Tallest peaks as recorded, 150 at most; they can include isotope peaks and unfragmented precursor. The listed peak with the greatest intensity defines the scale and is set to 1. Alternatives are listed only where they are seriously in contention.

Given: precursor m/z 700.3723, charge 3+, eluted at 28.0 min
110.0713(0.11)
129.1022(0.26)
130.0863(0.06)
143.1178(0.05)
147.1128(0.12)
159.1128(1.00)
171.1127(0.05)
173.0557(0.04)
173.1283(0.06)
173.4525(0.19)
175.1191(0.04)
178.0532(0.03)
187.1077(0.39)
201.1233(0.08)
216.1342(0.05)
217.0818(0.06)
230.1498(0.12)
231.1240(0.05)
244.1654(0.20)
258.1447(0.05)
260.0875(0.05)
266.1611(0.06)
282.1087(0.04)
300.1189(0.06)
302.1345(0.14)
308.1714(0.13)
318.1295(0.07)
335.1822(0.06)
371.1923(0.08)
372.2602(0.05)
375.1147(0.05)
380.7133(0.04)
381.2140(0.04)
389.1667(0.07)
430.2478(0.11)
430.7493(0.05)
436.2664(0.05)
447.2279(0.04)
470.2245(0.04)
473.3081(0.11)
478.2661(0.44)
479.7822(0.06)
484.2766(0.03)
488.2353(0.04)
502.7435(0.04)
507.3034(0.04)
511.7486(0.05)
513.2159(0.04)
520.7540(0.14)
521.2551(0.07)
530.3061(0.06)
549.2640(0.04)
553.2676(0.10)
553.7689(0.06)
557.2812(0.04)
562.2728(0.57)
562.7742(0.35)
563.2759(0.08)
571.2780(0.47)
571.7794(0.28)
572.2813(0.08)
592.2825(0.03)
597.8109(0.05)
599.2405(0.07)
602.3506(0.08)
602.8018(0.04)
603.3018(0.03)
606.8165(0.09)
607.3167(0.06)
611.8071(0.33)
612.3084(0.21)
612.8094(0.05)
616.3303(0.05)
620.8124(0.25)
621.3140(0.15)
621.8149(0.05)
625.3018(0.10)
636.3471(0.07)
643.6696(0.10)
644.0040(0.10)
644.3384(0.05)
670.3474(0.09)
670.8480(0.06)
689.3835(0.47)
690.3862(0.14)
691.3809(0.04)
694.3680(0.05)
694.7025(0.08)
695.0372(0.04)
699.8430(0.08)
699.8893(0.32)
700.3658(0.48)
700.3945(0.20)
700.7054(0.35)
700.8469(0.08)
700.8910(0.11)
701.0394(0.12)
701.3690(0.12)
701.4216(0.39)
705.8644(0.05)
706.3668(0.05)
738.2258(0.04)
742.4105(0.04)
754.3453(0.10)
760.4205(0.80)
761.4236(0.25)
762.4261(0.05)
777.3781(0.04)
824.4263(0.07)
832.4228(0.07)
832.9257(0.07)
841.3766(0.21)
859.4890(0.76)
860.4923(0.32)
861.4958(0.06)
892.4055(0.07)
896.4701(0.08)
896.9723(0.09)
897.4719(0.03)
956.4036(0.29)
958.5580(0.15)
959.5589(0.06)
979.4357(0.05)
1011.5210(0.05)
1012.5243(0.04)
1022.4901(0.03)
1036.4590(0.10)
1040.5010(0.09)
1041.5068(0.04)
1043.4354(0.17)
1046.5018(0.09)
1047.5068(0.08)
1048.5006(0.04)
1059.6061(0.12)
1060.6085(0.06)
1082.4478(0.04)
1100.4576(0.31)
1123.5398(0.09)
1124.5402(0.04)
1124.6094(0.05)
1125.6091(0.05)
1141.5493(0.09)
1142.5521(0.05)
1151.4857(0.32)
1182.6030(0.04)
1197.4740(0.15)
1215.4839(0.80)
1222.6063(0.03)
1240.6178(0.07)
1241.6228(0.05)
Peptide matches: {"VAHKAESTSETVVASETKPK": "99%"}
Matched intensity: 59%; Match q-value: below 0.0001; Source protein: Uncharacterized protein (SMUL_2746, A0AA86ANB8); Position in protein: 78-97; Protein's organism: Sulfurospirillum multivorans; Observed mass: 2098.095 Da; Order not shown by the fragments: V1-A2, S7-T8, S9-E10
Peak assignments:
y1: 147.1128
y2: 244.1654
y3: 372.2602
y4: 473.3081
y5: 602.3506
y6: 689.3835
y7: 760.4205
y7^2+: 380.7133
y8: 859.4890
y8^2+: 430.2478
y9: 958.5580
y9^2+: 479.7822
y10: 1059.6061
y10^2+: 530.3061
y16^2+: 832.4228
y17^2+: 896.4701
y18^3+: 643.6696
b2: 171.1127
b3: 308.1714
b4: 436.2664
b5: 507.3034
b6: 636.3471
b8: 824.4263
b10: 1040.5010
b10^2+: 520.7540
b11: 1141.5493
b11^2+: 571.2780
b12: 1240.6178
b12^2+: 620.8124
b13^2+: 670.3474
b14^2+: 705.8644
y1-H2O: 129.1022
y1-NH3: 130.0863
y7-H2O: 742.4105
b9-H2O^2+: 447.2279
b10-H2O: 1022.4901
b10-H2O^2+: 511.7486
b11-H2O: 1123.5398
b11-H2O^2+: 562.2728
b12-H2O: 1222.6063
b12-H2O^2+: 611.8071
a2: 143.1178
prec-H2O^3+: 694.3680
prec^3+: 700.3658
internal TV-CO: 173.1283
internal TV: 201.1233
internal ES: 217.0818
internal TK: 230.1498
internal VAS: 258.1447
internal HK: 266.1611
internal EST-H2O: 300.1189
internal EST: 318.1295
internal AEST: 389.1667
immonium H: 110.0713
y8^2+ iso1: 430.7493
b10^2+ iso1: 521.2551
b11-H2O^2+ iso1: 562.7742
b11-H2O^2+ iso2: 563.2759
b11^2+ iso1: 571.7794
b11^2+ iso2: 572.2813
b12-H2O^2+ iso1: 612.3084
b12-H2O^2+ iso2: 612.8094
b12^2+ iso1: 621.3140
b12^2+ iso2: 621.8149
y18^3+ iso1: 644.0040
y18^3+ iso2: 644.3384
b13^2+ iso1: 670.8480
y6 iso1: 690.3862
prec-H2O^3+ iso1: 694.7025
prec-H2O^3+ iso2: 695.0372
prec^3+ iso1: 700.7054
prec^3+ iso2: 701.0394
prec^3+ iso3: 701.3690
b14^2+ iso1: 706.3668
y7 iso1: 761.4236
y7 iso2: 762.4261
y16^2+ iso1: 832.9257
y8 iso1: 860.4923
y8 iso2: 861.4958
y17^2+ iso1: 896.9723
y17^2+ iso2: 897.4719
y9 iso1: 959.5589
b10 iso1: 1041.5068
y10 iso1: 1060.6085
b11-H2O iso1: 1124.5402
b11 iso1: 1142.5521
b12 iso1: 1241.6228
Likely also present: SVDGSDSEM(ox)PSFK, charge 2, m/z 701.30; its peaks: b2 187.1077, b3 302.1345, y3 381.2140, y4 478.2661, y5 625.3018, y6 754.3453, y7 841.3766, y8 956.4036, y9 1043.4354, y10 1100.4576, y11 1215.4839

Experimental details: Species listed for the study: Sulfurospirillum multivorans and Sulfurospirillum cavolei NBRC 109482. Experimental condition: material: cells; extract: crude extract, short SDS gel cleanup. Digestion was done with trypsin. Note that the data were acquired on Orbitrap Fusion with HCD fragmentation.